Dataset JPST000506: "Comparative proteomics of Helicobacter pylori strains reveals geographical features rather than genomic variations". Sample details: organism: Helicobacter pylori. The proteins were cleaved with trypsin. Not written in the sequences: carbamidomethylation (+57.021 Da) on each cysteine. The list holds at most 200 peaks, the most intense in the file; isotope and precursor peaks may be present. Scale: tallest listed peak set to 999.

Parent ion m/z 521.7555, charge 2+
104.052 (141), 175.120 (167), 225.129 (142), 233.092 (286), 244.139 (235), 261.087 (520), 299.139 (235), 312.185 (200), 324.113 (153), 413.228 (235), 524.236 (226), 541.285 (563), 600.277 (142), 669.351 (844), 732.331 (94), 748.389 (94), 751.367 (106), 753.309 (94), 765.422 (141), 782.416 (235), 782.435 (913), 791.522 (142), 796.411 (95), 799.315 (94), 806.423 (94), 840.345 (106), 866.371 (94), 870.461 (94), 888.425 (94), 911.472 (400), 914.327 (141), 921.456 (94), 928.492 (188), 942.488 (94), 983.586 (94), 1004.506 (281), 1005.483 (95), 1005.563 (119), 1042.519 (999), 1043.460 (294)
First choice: MEIQQTHR 50%; else MELQQTHR 50%
The sequence fits with Ile and with Leu.
Precursor neutral mass: 1041.496 Da
Fragment assignments under the best match: 104.05: imm M | 175.12: y1 | 233.09: a2 | 261.09: b2 | 312.19: y2 | 413.23: y3 | 541.29: y4 | 669.35: y5 | 782.44: y6 | 911.47: y7 | 1042.52: prec